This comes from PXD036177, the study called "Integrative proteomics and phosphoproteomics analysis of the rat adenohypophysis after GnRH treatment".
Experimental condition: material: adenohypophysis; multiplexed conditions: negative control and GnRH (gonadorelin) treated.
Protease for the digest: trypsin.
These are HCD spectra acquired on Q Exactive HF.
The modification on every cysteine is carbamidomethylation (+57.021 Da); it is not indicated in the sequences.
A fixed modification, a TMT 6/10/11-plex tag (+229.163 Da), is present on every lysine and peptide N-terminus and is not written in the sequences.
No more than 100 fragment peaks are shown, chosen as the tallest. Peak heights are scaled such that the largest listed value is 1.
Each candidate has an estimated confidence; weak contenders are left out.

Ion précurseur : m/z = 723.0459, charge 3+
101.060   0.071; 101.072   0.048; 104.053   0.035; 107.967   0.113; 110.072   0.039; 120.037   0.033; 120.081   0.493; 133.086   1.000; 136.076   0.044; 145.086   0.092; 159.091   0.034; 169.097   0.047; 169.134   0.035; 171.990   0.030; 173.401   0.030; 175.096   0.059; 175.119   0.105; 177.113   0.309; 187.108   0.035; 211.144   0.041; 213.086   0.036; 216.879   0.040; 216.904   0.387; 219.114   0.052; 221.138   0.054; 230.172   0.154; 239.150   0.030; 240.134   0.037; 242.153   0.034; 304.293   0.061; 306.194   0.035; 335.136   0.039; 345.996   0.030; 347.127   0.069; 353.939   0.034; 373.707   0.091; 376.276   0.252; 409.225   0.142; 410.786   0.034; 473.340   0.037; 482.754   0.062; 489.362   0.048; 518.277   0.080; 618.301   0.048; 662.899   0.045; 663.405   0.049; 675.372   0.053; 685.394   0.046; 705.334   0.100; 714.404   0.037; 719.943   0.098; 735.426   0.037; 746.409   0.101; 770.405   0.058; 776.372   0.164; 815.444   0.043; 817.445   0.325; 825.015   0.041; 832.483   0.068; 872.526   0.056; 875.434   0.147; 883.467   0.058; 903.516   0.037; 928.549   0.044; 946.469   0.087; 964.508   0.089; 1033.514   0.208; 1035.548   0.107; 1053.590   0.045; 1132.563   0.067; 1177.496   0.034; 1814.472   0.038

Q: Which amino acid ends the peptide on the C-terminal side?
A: The residue is arginine (R).

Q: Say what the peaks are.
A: {"y1+ +R": 175.119, "y4+ +QWE": 618.301, "y5+ +S": 705.334, "y6+ +A": 776.372, "y7+ +V": 875.434, "y8+ +A": 946.469, "y9+ +S": 1033.514, "y10+ +V": 1132.563, "b4+": 675.372, "b5+ +A": 746.409, "b6+ +A": 817.445, "b7+ +F": 964.508, "b8+ +A": 1035.548, "VAA internal": 242.153, "imm. Q": 101.072, "imm. M": 104.053, "imm. F": 120.081, "imm. W": 159.091, "tag ion": 230.172}

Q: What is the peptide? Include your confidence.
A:
- MQSVAAFAVSAVASQWER - 99%

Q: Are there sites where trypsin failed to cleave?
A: None were missed.

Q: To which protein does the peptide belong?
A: Oxysterol-binding protein (Osbpl2, A6KMB6), residues 129 to 146.

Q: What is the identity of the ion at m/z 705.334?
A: Assignment for m/z 705.334: y5+, i.e. the last 5 residues (SQWER), charge 1+.

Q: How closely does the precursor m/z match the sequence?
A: The error is +3.0 ppm relative to the theoretical m/z of 723.0438.